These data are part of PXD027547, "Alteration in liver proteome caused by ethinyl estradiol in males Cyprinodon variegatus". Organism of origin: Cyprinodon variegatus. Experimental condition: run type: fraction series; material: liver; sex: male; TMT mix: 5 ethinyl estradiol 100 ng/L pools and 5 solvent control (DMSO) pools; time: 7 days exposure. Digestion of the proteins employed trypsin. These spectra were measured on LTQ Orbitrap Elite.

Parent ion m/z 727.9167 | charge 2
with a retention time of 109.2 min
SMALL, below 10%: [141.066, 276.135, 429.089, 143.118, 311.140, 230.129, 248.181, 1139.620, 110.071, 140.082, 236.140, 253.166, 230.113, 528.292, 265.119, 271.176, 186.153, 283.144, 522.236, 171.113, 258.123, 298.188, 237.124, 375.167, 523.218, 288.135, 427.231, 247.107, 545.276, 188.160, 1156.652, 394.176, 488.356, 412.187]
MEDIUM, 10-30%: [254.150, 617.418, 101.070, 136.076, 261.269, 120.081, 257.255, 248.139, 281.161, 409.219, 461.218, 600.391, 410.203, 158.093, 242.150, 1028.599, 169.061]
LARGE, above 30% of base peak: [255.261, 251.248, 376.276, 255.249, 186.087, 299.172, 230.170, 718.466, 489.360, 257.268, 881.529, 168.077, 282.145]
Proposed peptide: QGIQFYTQIK(tmt)
P(correct): 99%
Elemental formula: C65[13C]4H108N15[15N]O18
Calculated mass: 1453.8132 Da
Explained intensity: 61%
Backbone bonds with an ion: 8 of 9
Protein match: Methylmalonate-semialdehyde/malonate-semialdehyde dehydrogenase [acylating], mitochondrial (A0A3Q2EJU0)
Protein's organism: Cyprinodon variegatus
Measured neutral mass: 1453.819 Da
Stretches of unproven order: Q1-G2
Explained peaks: 376.276 is y1; 489.360 is y2; 617.418 is y3; 718.466 is y4; 881.529 is y5; 1028.599 is y6; 1156.652 is y7; 186.087 is b2; 299.172 is b3; 427.231 is b4; 600.391 is y3-NH3; 1139.620 is y7-NH3; 168.077 is b2-H2O; 169.061 is b2-NH3; 281.161 is b3-H2O; 282.145 is b3-NH3; 409.219 is b4-H2O; 410.203 is b4-NH3; 101.070 is a1; 158.093 is a2; 271.176 is a3; 143.118 is int. GI-CO; 171.113 is int. GI; 230.113 is int. TQ; 237.124 is int. YT-CO; 242.150 is int. IQ; 247.107 is int. YT-H2O; 248.139 is int. QF-CO; 265.119 is int. YT; 276.135 is int. QF; 283.144 is int. FY-CO; 311.140 is int. FY; 394.176 is int. FYT-H2O; 412.187 is int. FYT; 120.081 is imm(F); 136.076 is imm(Y); 230.170 is whole tag